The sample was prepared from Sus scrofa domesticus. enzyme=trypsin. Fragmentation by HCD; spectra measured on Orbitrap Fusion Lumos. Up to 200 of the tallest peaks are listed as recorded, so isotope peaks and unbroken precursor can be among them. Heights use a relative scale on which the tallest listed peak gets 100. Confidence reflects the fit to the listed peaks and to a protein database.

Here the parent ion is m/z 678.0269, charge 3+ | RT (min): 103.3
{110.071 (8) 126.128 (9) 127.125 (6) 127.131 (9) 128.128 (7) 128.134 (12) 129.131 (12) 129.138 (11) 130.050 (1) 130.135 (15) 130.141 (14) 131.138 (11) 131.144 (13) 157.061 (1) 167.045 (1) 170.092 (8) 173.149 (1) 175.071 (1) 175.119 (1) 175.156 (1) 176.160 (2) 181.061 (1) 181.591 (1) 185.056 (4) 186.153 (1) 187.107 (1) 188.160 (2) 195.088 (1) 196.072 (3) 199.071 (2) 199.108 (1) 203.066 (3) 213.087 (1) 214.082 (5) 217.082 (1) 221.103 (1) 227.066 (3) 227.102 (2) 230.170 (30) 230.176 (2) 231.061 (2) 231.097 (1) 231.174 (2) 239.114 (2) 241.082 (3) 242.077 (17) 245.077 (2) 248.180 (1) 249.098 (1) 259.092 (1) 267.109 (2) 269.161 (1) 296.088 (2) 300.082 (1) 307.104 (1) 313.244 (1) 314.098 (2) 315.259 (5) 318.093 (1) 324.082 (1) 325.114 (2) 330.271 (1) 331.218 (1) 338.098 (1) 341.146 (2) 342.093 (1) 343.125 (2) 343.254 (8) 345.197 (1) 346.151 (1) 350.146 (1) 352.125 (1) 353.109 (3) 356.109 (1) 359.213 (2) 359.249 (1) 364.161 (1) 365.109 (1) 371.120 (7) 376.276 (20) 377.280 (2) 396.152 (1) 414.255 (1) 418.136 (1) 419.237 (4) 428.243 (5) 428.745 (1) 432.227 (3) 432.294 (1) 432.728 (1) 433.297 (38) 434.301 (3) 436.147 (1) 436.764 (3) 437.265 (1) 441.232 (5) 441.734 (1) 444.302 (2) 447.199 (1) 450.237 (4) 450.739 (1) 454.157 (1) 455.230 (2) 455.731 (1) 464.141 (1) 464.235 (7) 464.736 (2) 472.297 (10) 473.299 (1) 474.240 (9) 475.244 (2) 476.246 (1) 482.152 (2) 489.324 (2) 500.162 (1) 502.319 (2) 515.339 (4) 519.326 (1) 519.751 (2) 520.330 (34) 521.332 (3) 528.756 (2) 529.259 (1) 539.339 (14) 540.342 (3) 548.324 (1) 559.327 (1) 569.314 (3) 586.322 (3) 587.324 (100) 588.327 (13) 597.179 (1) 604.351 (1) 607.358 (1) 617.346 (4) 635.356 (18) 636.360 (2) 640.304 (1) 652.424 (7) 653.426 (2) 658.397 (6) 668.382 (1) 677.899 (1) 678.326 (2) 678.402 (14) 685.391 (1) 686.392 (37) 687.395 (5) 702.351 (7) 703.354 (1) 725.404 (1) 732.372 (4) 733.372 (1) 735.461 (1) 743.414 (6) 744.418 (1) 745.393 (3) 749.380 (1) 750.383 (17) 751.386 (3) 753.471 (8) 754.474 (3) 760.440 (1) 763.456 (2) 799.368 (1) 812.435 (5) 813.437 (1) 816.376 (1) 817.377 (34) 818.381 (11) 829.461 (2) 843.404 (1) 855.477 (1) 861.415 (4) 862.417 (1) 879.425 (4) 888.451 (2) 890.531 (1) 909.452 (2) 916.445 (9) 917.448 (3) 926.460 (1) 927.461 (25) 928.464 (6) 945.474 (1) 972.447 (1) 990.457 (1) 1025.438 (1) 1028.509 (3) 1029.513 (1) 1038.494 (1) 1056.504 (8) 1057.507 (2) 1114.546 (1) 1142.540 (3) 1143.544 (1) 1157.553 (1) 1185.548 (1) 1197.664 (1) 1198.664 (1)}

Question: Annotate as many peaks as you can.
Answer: 587.324 [b3] | 817.377 [b5] | 230.170 [whole tag] | 376.276 [y1] | 130.135 [tag reporter] | 130.141 [tag reporter] | 539.339 [y2] | 131.144 [tag reporter] | 588.327 [b3 13C] | 128.134 [tag reporter] | 129.131 [tag reporter] | 131.138 [tag reporter] | 129.138 [tag reporter] | 818.381 [b5 13C] | 127.131 [tag reporter] | 474.240 [b2] | 126.128 [tag reporter] | 916.445 [b6] | 753.471 [y4] | 110.071 [imm(H)] | 128.128 [tag reporter] | 702.351 [b4] | 652.424 [y3] | 127.125 [tag reporter] | 436.764 [y5-H2O++] | 521.332 [y2-H2O] | 1142.540 [b8] | 569.314 [b3-H2O] | 540.342 [y2 13C] | 917.448 [b6 13C] | 754.474 [y4 13C] | 475.244 [b2 13C] | 377.280 [y1 13C] | 653.426 [y3 13C] | 888.451 [a6] | 359.213 [b1] | 364.161 [internal PEH] | 1114.546 [a8] | 703.354 [b4 13C] | 331.218 [a1] | 890.531 [y5] | 437.265 [y5-H2O++ 13C] | 1143.544 [b8 13C] | 735.461 [y4-H2O] | 476.246 [b2 13C2] | 799.368 [b5-H2O] | 559.327 [a3] | 346.151 [internal PEH-H2O] | 640.304 [b9++] | 359.249 [y1-NH3]

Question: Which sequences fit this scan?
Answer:
1. (tmt)-EDIDDVPEHTIYK(tmt) - firm

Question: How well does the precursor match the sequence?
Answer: Using the theoretical m/z of 678.0262, one obtains an error of +1.1 ppm.

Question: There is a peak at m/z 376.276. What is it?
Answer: The ion at m/z 376.276 is y1, corresponding to the last residue (K), charge 1+.

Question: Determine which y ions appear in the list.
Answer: y1, y2, y3, y4 and y5.